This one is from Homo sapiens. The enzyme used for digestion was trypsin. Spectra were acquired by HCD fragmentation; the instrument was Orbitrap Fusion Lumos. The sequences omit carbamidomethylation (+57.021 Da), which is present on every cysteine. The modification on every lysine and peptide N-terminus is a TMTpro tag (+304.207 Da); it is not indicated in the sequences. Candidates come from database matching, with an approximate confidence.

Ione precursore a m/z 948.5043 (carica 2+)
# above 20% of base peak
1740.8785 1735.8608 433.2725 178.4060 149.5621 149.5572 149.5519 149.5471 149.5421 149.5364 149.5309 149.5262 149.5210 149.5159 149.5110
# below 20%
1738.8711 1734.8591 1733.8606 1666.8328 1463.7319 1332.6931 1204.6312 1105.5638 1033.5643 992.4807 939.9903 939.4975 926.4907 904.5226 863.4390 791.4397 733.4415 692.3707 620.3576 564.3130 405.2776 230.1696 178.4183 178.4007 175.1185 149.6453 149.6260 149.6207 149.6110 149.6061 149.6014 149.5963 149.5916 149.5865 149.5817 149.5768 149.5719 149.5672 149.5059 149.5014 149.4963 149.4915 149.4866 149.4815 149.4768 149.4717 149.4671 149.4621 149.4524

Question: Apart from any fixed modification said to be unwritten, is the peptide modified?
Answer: No modifications to list.

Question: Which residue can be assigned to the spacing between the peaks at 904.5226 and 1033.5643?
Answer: A residue mass of 129.0426, that of glutamate (E), matches the observed gap of 129.0417.

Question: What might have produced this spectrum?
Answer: QMQVLETCVATVGR
Certainty: secure

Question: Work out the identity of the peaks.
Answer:
b1: 433.2725
y10: 1105.5638
y13: 1463.7319
b4: 791.4397
b3: 692.3707
y8: 863.4390
y11: 1204.6312
y12: 1332.6931
y9: 992.4807
parent-NH3(2+): 939.9903
b5: 904.5226
b6: 1033.5643
y1: 175.1185
b2: 564.3130
parent-H2O(2+): 939.4975
a1: 405.2776

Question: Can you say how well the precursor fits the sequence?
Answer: The deviation from the calculated m/z of 948.5037 is +0.6 ppm.

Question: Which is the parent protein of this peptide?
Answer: Large ribosomal subunit protein uL2m (MRPL2, Q5T653), residues 233 to 246.

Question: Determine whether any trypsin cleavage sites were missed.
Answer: Zero missed sites.